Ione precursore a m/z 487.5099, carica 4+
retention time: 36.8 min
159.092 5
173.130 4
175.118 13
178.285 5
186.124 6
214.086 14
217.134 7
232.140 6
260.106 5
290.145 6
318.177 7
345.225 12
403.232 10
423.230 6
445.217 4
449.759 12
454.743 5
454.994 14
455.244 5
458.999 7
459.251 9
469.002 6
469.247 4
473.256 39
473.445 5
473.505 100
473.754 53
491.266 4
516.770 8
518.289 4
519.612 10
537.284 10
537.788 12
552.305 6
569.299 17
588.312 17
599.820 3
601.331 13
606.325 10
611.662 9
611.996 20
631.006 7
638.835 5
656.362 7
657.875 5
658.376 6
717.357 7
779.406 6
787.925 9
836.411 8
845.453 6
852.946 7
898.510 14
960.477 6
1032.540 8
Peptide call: K[+114.0429]MQMLKLDKENAIDR [50%]; or K[+114.0429]MQMLKLDKENALDR [50%]
Mass alone cannot separate the I and L versions.
Precursor neutral mass: 1946.010 Da
Fragment assignments for the leading candidate:
m/z 588.312: y(5)
m/z 175.118: y(1)
m/z 601.331: y(10)++
m/z 537.788: y(9)++ isotope
m/z 537.284: y(9)++
m/z 403.232: y(3)
m/z 852.946: y(14)++
m/z 717.357: y(6)
m/z 960.477: y(8)
m/z 658.376: y(11)++ isotope
m/z 290.145: y(2)
m/z 845.453: y(7)
m/z 423.230: y(7)++
m/z 657.875: y(11)++

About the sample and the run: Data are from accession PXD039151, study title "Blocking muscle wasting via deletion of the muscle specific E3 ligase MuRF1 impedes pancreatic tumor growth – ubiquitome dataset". The sample was taken from Mus musculus. The sample: material: tibialis anterior muscle (pooled); extract: diGly (K-ε-GG) ubiquitin remnant peptide enrichment. The protease used was trypsin. Mass spectrometer: Orbitrap Fusion Lumos. Fragmentation method: HCD.